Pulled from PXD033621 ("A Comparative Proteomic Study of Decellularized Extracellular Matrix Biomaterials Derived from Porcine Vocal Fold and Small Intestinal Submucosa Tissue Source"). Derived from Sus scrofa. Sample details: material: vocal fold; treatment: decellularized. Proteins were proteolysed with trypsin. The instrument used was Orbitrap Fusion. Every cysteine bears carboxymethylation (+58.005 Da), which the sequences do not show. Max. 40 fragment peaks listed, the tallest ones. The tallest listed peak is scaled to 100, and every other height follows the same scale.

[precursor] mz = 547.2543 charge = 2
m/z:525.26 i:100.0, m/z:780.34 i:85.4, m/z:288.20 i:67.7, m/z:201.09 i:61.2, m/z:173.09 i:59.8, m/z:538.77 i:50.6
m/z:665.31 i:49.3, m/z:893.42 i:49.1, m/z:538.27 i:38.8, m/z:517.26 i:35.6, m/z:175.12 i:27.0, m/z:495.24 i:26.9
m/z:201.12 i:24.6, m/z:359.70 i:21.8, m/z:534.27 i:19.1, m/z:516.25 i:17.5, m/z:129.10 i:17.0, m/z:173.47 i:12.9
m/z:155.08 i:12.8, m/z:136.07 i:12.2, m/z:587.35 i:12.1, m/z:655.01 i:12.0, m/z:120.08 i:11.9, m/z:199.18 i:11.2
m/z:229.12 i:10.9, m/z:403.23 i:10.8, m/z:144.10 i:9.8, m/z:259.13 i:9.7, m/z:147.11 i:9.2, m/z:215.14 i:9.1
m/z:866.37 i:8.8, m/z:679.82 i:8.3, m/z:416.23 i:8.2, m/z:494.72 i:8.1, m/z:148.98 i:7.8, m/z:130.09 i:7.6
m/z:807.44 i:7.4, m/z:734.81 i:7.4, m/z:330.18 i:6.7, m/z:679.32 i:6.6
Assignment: AEIDMMDIR
Probability correct: 0.99
Modifications: none
Calculated monoisotopic mass: 1092.4944 Da
Mass error: -0.3 ppm
Backbone bonds with an ion: 7 of 8
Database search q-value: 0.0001
Residues the ladder does not order: A1-E2
Peak identities: a2 173.09 | y1 175.12 | b2 201.09 | internal-ID-CO 201.12 | internal-ID 229.12 | y4-NH3²⁺ 259.13 | y2 288.20 | y3 403.23 | y4 534.27 | y5 665.31 | y6 780.34 | y7 893.42